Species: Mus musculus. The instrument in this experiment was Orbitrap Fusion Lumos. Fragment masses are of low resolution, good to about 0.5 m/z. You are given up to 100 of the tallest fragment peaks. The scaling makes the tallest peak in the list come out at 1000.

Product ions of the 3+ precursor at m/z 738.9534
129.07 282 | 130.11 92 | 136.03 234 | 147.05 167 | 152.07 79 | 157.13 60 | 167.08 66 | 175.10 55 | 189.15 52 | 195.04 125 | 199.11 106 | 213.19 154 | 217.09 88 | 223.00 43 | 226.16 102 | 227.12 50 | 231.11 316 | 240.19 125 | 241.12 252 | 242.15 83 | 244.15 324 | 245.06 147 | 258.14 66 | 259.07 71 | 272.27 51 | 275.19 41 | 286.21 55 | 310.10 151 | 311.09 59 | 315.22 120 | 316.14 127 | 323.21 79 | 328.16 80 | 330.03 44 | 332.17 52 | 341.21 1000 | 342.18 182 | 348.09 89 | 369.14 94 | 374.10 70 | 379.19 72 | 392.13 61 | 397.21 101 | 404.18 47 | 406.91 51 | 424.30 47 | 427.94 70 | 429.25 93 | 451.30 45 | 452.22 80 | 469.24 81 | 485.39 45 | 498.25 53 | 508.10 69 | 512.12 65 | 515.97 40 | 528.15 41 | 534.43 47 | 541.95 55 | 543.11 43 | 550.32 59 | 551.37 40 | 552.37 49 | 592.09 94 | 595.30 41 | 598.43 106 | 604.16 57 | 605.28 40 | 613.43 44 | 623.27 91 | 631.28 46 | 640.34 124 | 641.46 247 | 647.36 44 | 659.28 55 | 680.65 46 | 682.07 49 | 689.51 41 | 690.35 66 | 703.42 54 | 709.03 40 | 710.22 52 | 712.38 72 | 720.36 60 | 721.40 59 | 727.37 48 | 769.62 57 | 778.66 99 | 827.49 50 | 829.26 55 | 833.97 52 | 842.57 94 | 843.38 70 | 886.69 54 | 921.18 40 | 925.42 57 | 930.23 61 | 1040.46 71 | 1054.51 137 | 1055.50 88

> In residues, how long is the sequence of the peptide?
18 amino acid residues.

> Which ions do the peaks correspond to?
y1 +K at 147.05 | y2 +P at 244.15 | y3 +P at 341.21 | y4 +Q at 469.24 | y5 +E at 598.43 | y6 +E at 727.37 | b2 +EE at 259.07 | y1-H2O at 129.07 | y2-H2O at 226.16 | y8-H3PO4 at 925.42 | y9-H3PO4 at 1054.51 | y10-H3PO4^2 at 592.09 | y13-H3PO4^2 at 778.66 | b2-H2O at 241.12 | b11-H3PO4^2 at 631.28 | a2 at 231.11 | y9-H3PO4+i at 1055.50

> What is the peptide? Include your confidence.
EESSEDEEKES[Phospho]EEEQPPK
Assignment confidence: almost certain, 99%

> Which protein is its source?
Protein DEK (Dek, Q7TNV0), residues 245 to 262.

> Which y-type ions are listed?
y1, y2, y3, y4, y5 and y6.